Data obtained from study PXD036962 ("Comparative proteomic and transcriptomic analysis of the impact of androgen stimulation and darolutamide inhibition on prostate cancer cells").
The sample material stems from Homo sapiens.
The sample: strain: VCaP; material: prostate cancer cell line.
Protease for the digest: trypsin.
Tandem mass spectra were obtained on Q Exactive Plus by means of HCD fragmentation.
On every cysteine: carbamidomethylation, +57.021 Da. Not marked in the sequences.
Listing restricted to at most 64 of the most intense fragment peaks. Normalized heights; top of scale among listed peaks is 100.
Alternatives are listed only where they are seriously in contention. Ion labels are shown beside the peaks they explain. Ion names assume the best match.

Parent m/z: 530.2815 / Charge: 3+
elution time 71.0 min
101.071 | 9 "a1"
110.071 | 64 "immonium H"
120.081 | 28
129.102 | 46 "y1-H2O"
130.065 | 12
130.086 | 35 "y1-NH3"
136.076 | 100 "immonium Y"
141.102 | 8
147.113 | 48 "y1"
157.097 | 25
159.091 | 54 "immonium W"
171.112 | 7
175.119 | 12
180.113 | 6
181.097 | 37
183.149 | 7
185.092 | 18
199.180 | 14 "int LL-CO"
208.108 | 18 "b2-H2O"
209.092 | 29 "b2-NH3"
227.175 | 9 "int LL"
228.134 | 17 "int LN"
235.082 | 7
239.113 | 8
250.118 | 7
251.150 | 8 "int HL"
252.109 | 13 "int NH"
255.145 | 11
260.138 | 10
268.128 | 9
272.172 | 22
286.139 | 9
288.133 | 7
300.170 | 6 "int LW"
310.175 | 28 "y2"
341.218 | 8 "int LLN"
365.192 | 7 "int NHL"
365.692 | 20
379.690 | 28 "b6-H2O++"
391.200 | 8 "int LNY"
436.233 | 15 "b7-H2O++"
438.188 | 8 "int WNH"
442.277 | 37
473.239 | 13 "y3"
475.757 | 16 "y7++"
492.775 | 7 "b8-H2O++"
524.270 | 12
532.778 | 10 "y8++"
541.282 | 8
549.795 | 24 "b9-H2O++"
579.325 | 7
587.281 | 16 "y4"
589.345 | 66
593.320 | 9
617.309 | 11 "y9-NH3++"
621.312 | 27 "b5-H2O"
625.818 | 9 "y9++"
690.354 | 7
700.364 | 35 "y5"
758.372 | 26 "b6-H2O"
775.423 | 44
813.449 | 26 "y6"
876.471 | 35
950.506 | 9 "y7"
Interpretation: QPLWNHLLNYYK
ID confidence: 0.99
PTMs: none | Elemental formula: C77H109N19O18 | Calculated mass: 1587.8198 Da | Precursor mass error: +1.8 ppm | Explained intensity: 62% | Source protein: Regulator of nonsense transcripts 1 (UPF1, Q92900) | Taxon: Homo sapiens | Precursor neutral mass: 1587.823 Da